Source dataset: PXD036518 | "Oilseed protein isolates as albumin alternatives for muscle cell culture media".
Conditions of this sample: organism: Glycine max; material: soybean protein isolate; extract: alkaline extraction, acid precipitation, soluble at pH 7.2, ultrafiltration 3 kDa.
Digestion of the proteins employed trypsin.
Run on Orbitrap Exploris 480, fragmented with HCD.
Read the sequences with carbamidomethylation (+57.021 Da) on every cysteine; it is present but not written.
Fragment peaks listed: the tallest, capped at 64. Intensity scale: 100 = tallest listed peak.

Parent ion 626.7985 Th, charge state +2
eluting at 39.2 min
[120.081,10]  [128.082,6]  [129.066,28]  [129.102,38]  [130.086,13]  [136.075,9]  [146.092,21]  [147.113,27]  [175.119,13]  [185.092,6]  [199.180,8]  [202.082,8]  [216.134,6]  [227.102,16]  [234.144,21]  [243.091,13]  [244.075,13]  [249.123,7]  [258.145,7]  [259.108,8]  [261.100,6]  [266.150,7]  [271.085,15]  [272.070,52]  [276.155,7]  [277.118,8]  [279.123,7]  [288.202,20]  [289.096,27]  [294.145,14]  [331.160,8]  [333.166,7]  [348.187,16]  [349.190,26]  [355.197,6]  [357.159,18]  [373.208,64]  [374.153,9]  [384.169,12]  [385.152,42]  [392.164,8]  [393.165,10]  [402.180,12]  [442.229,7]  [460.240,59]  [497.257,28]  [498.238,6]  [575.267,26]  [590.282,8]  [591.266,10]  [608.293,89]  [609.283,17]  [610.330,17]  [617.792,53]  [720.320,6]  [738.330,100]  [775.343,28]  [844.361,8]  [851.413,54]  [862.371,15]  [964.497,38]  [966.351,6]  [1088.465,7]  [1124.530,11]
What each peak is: 147.113 (y1 +K), 276.155 (y2 +E), 373.208 (y3 +P), 460.240 (y4 +S), 575.267 (y5 +D), 738.330 (y6 +Y), 851.413 (y7 +I), 964.497 (y8 +L), 1124.530 (y9 +C), 289.096 (b2 +QC), 402.180 (b3 +L), 129.102 (y1-18), 130.086 (y1-17), 258.145 (y2-18), 355.197 (y3-18), 442.229 (y4-18), 720.320 (y6-18), 271.085 (b2-18), 272.070 (b2-17), 384.169 (b3-18), 385.152 (b3-17), 497.257 (b4-18), 498.238 (b4-17), 775.343 (b6-18), 862.371 (b7-18), 1088.465 (b9-18), 261.100 (a2), 617.792 (p-18^2+), 185.092 (internal-SP), 227.102 (internal-PE), 136.075 (immonium Y)
Ranked matches:
1. QCLIYDSPEK	0.99
Elemental formula: C54H85N13O19S | Mass error: +1.5 ppm | Matched intensity: 63% | Bond coverage: 9 of 9 | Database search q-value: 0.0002